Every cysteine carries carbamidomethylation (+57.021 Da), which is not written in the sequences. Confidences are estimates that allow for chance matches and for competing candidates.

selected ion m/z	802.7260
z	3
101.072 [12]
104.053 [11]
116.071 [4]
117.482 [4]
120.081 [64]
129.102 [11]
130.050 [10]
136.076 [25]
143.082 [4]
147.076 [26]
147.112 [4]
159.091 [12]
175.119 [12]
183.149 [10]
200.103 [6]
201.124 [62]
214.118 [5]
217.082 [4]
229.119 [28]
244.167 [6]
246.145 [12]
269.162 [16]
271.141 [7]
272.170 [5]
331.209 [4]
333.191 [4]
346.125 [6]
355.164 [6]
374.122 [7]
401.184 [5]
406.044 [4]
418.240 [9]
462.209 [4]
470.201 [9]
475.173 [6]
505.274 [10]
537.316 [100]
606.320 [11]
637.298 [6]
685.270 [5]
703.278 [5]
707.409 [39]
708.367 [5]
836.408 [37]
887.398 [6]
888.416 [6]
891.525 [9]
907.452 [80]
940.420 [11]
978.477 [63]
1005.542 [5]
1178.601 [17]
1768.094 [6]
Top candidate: DITDEEIAAAQASLAAETTSSGVR
Chance of being right: 99%
Next best: none found
Formula: C98H164N28O42 | Error: +0.2 ppm | Taxon: Trypanosoma brucei
Fragment assignments: 175.119 = y1, 331.209 = y3, 418.240 = y4, 505.274 = y5, 606.320 = y6, 836.408 = y8, 907.452 = y9, 978.477 = y10, 1178.601 = y12, 229.119 = b2, 703.278 = b6, 887.398 = b8, 685.270 = b6-H2O, 940.420 = b9-H2O, 201.124 = a2, 143.082 = AA internal, 200.103 = AQ internal, 214.118 = AAA internal, 217.082 = TD internal, 271.141 = AAQ internal, 346.125 = TDE internal, 374.122 = DEE internal, 101.072 = immonium Q

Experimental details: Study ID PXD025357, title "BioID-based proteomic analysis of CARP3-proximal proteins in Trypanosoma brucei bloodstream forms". Source species: Trypanosoma brucei. The sample: material: cells; time: bloodstream form. Protein cleavage by trypsin. Acquisition instrument: Q Exactive. Processing: isotope clusters collapsed and converted to charge 1; other peaks left as measured.